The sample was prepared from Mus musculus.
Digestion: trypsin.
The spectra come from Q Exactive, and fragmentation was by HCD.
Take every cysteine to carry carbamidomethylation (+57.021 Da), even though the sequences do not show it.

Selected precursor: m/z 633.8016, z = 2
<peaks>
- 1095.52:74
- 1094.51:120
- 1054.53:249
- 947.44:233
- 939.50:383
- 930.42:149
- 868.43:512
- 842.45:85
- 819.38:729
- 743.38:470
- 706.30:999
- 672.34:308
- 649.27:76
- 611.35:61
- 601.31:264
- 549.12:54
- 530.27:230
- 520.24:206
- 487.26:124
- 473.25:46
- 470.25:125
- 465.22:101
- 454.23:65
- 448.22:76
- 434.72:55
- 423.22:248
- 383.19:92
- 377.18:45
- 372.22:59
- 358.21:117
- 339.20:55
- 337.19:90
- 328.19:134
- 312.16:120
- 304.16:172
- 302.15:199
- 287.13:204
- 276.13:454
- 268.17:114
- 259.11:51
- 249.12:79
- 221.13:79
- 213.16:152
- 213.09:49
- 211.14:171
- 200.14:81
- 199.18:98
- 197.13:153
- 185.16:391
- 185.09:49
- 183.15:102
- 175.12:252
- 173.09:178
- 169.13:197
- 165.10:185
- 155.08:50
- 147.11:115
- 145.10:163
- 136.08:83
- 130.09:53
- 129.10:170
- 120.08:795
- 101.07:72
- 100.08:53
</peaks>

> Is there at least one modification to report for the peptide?
No, nothing to report.

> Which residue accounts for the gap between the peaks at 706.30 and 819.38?
The two peaks differ by 113.08; this matches leucine or isoleucine (L/I), residue mass 113.08.

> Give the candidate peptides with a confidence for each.
1. ATFQLGESEER (0.99)

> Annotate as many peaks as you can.
imm. Q 101.07 | imm. F 120.08 | a2 145.10 | b2-H2O 155.08 | b2 173.09 | y1 175.12 | int. TF-CO 221.13 | int. TF 249.12 | int. FQ 276.13 | y2-NH3 287.13 | b3-H2O 302.15 | y2 304.16 | int. TFQ 377.18 | b4 448.22 | y8-H2O++ 465.22 | y4 520.24 | y5 649.27 | y6 706.30 | y7 819.38 | y8-NH3 930.42 | y8 947.44 | y9 1094.51
Probable co-eluting peptide: LVDPVAAAGGPGSR [z=2] - b2 213.16 | b3 328.19 | y5 473.25 | y6 530.27 | y7 601.31 | y8 672.34 | y9 743.38 | y10 842.45 | y11 939.50 | y12 1054.53